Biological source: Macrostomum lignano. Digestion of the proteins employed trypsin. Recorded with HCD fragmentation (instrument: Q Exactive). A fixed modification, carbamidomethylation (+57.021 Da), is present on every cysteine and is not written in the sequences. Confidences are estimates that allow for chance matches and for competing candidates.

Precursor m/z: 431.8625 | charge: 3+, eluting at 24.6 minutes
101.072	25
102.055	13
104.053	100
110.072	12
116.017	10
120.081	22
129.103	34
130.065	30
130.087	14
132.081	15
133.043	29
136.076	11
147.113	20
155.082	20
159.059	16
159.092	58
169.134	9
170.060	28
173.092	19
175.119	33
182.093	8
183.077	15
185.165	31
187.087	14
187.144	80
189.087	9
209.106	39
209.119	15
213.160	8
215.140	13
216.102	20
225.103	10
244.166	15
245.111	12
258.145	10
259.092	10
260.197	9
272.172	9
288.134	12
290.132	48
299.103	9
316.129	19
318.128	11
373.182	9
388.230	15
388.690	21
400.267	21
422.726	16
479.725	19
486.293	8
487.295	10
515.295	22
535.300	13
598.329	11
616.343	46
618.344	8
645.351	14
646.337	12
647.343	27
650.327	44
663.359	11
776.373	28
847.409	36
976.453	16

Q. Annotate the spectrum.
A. immonium M = 104.05, immonium W = 159.09, a2 = 290.13, y5 = 616.34, y7 = 847.41, y1-H2O = 129.10, immonium C(cam) = 133.04, y6 = 776.37, y4 = 515.30, y3 = 400.27, y6++ = 388.69, y1 = 147.11, y8-H2O++ = 479.73, y8 = 976.45, y2 = 244.17, y1-NH3 = 130.09, immonium E = 102.06, y5-H2O = 598.33, b2 = 318.13, internal-TDR = 373.18

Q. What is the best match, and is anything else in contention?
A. MWEACTDRPK (near certain, 99%)